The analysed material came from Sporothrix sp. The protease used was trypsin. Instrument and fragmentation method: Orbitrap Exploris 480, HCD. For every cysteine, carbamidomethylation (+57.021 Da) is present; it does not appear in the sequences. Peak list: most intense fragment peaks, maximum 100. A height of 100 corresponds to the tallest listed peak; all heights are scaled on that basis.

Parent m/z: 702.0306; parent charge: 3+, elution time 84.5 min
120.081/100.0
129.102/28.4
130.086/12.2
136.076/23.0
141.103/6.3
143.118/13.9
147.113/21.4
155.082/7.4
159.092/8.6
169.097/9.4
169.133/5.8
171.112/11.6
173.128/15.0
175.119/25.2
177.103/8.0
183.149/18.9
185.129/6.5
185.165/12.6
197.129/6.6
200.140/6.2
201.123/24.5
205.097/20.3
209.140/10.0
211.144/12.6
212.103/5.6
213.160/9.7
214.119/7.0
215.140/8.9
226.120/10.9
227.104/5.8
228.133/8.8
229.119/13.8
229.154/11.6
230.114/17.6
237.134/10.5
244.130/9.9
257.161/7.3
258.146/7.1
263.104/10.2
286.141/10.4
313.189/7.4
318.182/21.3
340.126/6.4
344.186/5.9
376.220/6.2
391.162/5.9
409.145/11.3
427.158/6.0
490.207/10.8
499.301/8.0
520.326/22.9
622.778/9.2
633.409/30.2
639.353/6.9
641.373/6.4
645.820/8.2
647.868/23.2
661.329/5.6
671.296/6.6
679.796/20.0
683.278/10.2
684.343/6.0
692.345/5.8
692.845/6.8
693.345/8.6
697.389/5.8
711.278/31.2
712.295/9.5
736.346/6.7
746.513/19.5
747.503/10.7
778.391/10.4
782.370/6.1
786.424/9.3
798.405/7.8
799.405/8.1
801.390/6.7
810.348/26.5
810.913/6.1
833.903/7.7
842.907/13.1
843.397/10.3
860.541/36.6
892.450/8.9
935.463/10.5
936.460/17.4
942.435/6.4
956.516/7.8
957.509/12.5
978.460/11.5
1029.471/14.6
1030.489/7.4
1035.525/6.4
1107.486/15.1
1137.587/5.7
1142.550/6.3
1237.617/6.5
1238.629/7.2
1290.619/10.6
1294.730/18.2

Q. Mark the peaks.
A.
y1 175.119
y4 520.326
y5 633.409
y7 860.541
y8++ 499.301
y11 1294.730
y11++ 647.868
b3 340.126
b4 427.158
b7 810.348
b10 1107.486
b11++ 622.778
b12++ 679.796
b13++ 736.346
y2-NH3 257.161
y11-NH3++ 639.353
b4-H2O 409.145
imm(F) 120.081

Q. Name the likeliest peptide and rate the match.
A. (-17.03)-QNNSFHVPAEHNLIFVVR
Confidence: 99%